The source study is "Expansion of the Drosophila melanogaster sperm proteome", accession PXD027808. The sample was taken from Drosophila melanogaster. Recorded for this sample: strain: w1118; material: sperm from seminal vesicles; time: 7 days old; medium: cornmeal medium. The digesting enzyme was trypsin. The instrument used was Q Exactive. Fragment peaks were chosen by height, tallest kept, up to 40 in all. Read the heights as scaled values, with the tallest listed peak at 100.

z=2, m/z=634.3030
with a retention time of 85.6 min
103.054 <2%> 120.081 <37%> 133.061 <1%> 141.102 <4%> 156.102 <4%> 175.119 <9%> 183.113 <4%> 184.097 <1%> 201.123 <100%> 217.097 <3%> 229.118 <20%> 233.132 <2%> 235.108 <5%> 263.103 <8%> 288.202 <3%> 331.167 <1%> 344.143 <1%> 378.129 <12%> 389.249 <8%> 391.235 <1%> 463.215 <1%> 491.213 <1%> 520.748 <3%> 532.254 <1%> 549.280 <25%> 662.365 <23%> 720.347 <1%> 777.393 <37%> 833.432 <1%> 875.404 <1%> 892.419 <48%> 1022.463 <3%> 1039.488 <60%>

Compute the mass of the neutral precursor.
With 1.00728 as the proton mass, (m/z − 1.00728) × 2 = 1266.591 Da.

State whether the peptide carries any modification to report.
Yes, it carries carbamidomethylation on C7.

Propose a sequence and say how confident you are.
DIFDDLC[+57.0215]TLR (prob. 99%)

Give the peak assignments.
F immonium 120.081, y1 175.119, a2 201.123, b2 229.118, int. FD-CO 235.108, int. FD 263.103, y2 288.202, int. DDL 344.143, int. FDD 378.129, y3 389.249, a4 463.215, b4 491.213, y4-NH3 532.254, y4 549.280, y5 662.365, y6 777.393, y7 892.419, y8-NH3 1022.463, y8 1039.488

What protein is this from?
Male fertility factor kl3 (kl-3, A8Y5B7), residues 1870 to 1879.